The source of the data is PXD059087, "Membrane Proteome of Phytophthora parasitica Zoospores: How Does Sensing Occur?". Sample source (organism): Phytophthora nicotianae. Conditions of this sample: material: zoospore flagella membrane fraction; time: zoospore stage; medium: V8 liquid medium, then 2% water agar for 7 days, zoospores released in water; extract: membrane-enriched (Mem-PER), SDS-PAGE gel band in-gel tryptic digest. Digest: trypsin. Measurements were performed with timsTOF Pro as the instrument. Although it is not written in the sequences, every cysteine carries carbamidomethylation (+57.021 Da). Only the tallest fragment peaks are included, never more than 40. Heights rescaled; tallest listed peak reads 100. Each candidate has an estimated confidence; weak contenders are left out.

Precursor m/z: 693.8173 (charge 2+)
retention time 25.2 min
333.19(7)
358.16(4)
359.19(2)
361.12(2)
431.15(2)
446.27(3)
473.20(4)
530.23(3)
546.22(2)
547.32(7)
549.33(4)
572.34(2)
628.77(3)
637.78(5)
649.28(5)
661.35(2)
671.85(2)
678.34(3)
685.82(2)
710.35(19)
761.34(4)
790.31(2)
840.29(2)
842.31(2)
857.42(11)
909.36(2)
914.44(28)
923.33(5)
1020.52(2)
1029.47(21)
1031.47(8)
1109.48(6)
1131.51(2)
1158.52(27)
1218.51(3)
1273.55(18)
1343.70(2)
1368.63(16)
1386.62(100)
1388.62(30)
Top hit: IDEDGFM[+31.9898]TITGR (90%)
Modifications: dioxidation on M7
Mass error: +4.9 ppm
Matched intensity: 68%
Bonds covered: 9 of 11
Matched peaks: 333.19 = y3+, 446.27 = y4+, 547.32 = y5+, 710.35 = y6+, 857.42 = y7+, 914.44 = y8+, 1029.47 = y9+, 1158.52 = y10+, 1273.55 = y11+, 358.16 = b3+, 473.20 = b4+, 628.77 = y11-NH3++, 1386.62 = precursor+